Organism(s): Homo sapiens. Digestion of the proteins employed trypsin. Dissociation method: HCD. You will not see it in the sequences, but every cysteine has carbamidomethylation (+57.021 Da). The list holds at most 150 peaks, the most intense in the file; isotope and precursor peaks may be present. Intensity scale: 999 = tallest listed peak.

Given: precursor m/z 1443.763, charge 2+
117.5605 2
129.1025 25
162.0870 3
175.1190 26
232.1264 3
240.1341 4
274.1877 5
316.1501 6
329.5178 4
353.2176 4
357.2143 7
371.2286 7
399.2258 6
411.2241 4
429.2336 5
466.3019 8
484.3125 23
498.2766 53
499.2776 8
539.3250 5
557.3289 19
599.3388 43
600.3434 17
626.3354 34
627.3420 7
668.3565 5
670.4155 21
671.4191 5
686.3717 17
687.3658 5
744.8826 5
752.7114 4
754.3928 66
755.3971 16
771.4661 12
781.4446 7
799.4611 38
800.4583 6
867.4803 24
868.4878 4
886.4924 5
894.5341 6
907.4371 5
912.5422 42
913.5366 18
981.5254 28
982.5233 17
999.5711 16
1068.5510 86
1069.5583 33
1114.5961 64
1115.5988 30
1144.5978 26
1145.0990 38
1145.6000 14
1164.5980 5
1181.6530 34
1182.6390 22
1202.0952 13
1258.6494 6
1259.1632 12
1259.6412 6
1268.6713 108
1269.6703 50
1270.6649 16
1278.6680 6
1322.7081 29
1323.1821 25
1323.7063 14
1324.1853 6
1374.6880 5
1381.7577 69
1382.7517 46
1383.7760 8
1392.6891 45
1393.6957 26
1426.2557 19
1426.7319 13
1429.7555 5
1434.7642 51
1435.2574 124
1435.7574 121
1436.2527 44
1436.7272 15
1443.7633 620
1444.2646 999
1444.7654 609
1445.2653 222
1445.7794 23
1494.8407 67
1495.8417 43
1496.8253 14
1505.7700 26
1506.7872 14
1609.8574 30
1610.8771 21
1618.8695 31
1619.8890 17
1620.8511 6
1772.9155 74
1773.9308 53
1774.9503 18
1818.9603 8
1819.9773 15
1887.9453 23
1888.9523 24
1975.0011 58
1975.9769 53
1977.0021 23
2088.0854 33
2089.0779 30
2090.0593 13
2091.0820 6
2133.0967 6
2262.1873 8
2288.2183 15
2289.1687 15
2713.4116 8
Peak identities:
1444.2646: prec(2+) isotope
1443.7633: prec(2+)
1444.7654: prec(2+) 2nd isotope
1445.2653: prec(2+) 3rd isotope
1435.2574: prec-NH3(2+)
1435.7574: prec-NH3(2+) isotope
1268.6713: y11
1068.5510: y9
1772.9155: y15
1381.7577: y12
1494.8407: y13
754.3928: y6
1114.5961: b10
1975.0011: y17
1773.9308: y15 isotope
498.2766: y4
1434.7642: prec-H2O(2+)
1269.6703: y11 isotope
1382.7517: y12 isotope
1392.6891: b12
1436.2527: prec-NH3(2+) 2nd isotope
599.3388: b5
1495.8417: y13 isotope
912.5422: b8
799.4611: b7
1145.0990: y20(2+) isotope
626.3354: y5
1181.6530: y10
2088.0854: y18
1069.5583: y9 isotope
1618.8695: b14
1609.8574: y14
1115.5988: b10 isotope
2089.0779: y18 isotope
1322.7081: y23(2+)
981.5254: y8
1144.5978: y20(2+)
1505.7700: b13
175.1190: y1
1393.6957: b12 isotope
867.4803: y7
1888.9523: y16 isotope
1887.9453: y16
484.3125: b4
686.3717: b6
982.5233: y8 isotope
600.3434: b5 isotope
755.3971: y6 isotope
1270.6649: y11 2nd isotope
999.5711: b9
1819.9773: b16 isotope
2288.2183: y20
1145.6000: y20(2+) 2nd isotope
1202.0952: y21(2+)
771.4661: a7
466.3019: b4-H2O
1818.9603: b16
499.2776: y4 isotope
371.2286: b3
627.3420: y5 isotope
357.2143: int. KLD
781.4446: b7-H2O
2133.0967: b19
800.4583: b7 isotope
894.5341: b8-H2O
1258.6494: y22(2+)
316.1501: int. LDS
1164.5980: y10-NH3
1374.6880: b12-H2O
744.8826: b13-NH3(2+)
429.2336: int. LDSL
668.3565: b6-H2O
274.1877: y2
868.4878: y7 isotope
353.2176: b3-H2O
Best candidate: LEKLDSLLSDYDILSLSNIQQHSVR [99%]
Elemental formula: C126H208N34O43
Calculated mass: 2885.5135 Da
Intensity explained: 90%
Cleavages seen: 22 of 24
Protein match: Disintegrin and metalloproteinase domain-containing protein 17 (ADAM17, P78536)
Protein positions: 32-56
Precursor neutral mass: 2885.511 Da
Order not shown by the fragments: L1-E2, H22-S23